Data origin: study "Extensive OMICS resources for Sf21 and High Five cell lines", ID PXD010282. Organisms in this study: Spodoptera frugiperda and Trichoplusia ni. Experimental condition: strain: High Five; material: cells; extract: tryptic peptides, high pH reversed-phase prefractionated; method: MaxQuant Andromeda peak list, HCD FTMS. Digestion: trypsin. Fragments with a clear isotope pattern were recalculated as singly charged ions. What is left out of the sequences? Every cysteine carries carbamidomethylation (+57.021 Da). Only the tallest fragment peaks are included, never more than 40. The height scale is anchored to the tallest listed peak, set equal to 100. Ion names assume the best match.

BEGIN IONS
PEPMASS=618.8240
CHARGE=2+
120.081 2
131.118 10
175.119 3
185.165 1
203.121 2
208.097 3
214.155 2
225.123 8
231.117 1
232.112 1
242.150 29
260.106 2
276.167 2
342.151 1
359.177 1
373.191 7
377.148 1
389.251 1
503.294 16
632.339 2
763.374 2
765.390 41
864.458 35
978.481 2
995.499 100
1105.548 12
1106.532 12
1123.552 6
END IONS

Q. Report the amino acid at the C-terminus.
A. Arginine, i.e. R.

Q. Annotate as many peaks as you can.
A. 175.119: y1 | 276.167: y2 | 389.251: y3 | 503.294: y4 | 765.390: y6 | 864.458: y7 | 995.499: y8 | 1123.552: y9 | 242.150: b2 | 373.191: b3 | 978.481: y8-NH3 | 1105.548: y9-H2O | 1106.532: y9-NH3 | 225.123: b2-NH3 | 214.155: a2 | 203.121: internal MV-CO | 231.117: internal MV | 232.112: internal QM-CO | 260.106: internal QM | 359.177: internal QMV | 377.148: internal FDN | 120.081: imm(F)

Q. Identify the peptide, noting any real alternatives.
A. IQMVFDNLTR (0.99)

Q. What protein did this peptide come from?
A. Nuclear receptor-binding protein homolog (LOC113508812, A0A7E5X4W5, Trichoplusia ni), residues 86 to 95.

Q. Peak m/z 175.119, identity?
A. The peak at m/z 175.119 is assigned to y1, which represents the last residue (R), charge 1+.